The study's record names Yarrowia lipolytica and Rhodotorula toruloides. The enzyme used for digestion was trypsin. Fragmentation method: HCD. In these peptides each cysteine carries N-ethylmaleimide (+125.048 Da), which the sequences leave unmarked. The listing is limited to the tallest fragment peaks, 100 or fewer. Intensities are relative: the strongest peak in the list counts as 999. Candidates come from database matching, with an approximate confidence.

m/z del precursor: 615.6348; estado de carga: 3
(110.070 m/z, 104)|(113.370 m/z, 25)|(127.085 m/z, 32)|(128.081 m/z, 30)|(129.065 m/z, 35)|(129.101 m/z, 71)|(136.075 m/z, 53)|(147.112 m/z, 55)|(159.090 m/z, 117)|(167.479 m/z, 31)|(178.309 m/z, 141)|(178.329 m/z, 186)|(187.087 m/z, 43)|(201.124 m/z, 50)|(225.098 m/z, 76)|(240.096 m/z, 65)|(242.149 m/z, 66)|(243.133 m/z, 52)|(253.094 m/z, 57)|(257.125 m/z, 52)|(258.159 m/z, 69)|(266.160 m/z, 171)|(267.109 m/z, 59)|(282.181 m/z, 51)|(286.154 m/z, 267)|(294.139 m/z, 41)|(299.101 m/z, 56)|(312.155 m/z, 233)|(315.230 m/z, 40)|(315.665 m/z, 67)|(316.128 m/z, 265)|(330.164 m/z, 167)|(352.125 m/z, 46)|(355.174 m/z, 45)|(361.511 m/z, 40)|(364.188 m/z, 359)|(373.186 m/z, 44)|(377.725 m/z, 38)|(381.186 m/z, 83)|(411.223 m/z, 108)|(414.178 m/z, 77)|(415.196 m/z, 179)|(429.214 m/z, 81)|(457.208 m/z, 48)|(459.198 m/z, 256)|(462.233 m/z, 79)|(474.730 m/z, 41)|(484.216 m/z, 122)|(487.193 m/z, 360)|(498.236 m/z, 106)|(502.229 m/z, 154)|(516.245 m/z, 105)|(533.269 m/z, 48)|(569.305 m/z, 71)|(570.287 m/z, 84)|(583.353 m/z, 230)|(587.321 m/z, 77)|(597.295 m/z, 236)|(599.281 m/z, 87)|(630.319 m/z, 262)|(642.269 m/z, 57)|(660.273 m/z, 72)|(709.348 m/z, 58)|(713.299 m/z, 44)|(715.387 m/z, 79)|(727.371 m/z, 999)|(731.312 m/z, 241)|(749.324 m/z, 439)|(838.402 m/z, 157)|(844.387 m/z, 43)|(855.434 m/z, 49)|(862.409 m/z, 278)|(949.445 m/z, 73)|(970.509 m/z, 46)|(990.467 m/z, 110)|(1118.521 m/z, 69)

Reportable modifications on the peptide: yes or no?
None.

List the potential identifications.
EHFYTALQQPPASGGNK (99%)

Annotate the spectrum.
110.070,imm H
129.101,y1-H2O
136.075,imm Y
147.112,y1
242.149,internal LQ
257.125,internal QQ
267.109,b2
315.665,y7^2
316.128,internal SGGN
364.188,y8^2
414.178,b3
462.233,y5
484.216,internal PASGGN
516.245,y6-NH3
533.269,y6
599.281,b10-H2O^2
630.319,y7
660.273,b5-H2O
727.371,y8
731.312,b6-H2O
749.324,b6
838.402,y9-NH3
844.387,b7-H2O
855.434,y9
862.409,b7
990.467,b8
1118.521,b9